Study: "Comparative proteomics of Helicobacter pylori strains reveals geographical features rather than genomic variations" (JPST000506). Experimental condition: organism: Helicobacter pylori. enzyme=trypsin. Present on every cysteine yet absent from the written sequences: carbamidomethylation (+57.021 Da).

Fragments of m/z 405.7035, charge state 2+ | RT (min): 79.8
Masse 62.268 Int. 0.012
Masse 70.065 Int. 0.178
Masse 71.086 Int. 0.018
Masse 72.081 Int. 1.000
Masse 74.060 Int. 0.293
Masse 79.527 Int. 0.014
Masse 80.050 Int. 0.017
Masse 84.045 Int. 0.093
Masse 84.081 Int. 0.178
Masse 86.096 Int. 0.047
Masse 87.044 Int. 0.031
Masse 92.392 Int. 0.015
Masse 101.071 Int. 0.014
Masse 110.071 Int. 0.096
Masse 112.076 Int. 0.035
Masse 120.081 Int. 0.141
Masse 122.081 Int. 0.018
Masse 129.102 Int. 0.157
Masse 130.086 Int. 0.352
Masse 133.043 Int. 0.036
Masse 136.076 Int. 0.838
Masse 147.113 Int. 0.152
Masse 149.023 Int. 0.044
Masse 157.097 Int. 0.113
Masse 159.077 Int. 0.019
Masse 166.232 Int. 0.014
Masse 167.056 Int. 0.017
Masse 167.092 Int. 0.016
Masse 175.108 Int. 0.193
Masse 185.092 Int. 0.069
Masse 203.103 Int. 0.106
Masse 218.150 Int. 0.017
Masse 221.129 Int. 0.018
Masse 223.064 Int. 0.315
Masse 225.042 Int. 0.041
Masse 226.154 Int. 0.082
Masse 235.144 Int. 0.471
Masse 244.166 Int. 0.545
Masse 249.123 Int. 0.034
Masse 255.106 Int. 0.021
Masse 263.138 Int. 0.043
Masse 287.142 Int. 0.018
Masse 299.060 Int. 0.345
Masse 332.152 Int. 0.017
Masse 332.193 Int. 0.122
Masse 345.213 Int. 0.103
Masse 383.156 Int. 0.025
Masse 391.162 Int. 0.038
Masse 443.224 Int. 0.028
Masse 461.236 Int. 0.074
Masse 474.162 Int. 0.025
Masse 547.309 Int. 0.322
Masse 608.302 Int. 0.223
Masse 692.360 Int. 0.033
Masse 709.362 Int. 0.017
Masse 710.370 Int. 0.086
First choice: TTFENAK
Chance of being right: 0.99
Other contenders: none in contention
Modified residues: none; Chemical formula: C35H55N9O13; Calculated monoisotopic mass: 809.3919 Da; Share of listed intensity explained: 30%; Cleavages seen: 5 of 6; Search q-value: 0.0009; From protein: Cytosol aminopeptidase (pepA, O25294); Residues: 9-15; Protein's organism: Helicobacter pylori; Precursor neutral mass: 809.392 Da
Labelled peaks: y1-NH3+ (130.086), a1+ (74.060), y5+ (608.302), a2+ (175.108), imm. K-NH3 (84.081), y1-H2O+ (129.102), y1+ (147.113), imm. F (120.081), y3+ (332.193), b2+ (203.103), imm. E-H2O (84.045), y4+ (461.236), b2-H2O+ (185.092), internal FEN (391.162), y4-H2O+ (443.224), y2+ (218.150)